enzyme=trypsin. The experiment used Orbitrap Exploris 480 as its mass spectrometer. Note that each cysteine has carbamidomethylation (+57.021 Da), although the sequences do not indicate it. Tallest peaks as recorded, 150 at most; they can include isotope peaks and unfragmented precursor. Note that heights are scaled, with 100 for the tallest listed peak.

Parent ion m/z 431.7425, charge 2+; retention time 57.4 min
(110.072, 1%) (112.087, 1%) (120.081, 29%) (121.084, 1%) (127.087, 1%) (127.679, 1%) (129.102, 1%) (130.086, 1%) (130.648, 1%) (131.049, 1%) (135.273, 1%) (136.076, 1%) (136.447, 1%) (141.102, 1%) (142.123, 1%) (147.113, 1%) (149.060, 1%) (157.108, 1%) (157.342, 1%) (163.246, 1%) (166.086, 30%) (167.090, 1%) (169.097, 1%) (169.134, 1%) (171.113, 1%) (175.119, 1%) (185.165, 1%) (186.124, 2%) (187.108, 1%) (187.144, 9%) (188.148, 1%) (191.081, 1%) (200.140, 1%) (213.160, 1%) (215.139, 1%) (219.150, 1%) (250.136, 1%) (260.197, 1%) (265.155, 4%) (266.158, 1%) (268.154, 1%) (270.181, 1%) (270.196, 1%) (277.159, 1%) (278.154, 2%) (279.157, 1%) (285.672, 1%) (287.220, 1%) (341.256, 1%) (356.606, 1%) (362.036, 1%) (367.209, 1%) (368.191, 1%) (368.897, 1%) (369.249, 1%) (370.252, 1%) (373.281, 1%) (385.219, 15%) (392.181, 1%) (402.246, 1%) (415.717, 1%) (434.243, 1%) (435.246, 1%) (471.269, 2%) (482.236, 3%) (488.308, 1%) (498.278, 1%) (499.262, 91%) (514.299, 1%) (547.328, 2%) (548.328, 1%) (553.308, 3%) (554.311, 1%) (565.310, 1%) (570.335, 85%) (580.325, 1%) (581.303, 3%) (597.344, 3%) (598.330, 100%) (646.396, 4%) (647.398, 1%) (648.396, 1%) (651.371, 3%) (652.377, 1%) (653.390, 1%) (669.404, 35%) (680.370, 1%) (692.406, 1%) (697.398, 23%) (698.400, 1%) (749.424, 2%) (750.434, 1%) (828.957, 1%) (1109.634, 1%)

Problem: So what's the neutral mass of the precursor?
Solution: Multiplying (m/z − 1.00728) by 2 gives a neutral mass of 861.470 Da.

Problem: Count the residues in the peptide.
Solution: It contains 7 residues.

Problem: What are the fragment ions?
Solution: imm. R-NH3 (112.087); imm. F (120.081); imm. F isotope (121.084); y_1+ (166.086); y_1+ isotope (167.090); b_4++ (250.136); y_2+ (265.155); y_2+ isotope (266.158); b_2+ (270.196); b_3-H2O+ (367.209); b_3-NH3+ (368.191); b_3+ (385.219); a_4+ (471.269); b_4-NH3+ (482.236); b_4+ (499.262); a_5+ (570.335); b_5-H2O+ (580.325); b_5-NH3+ (581.303); b_5+ (598.330); a_6+ (669.404); b_6-NH3+ (680.370); b_6+ (697.398); b_6+ isotope (698.400)

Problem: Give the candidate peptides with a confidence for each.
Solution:
- RLDNVVF - 95%

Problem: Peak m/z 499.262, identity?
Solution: m/z 499.262 represents b_4+, namely the first 4 residues (RLDN), charge 1+.

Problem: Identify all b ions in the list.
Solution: b2, b3, b4, b5 and b6.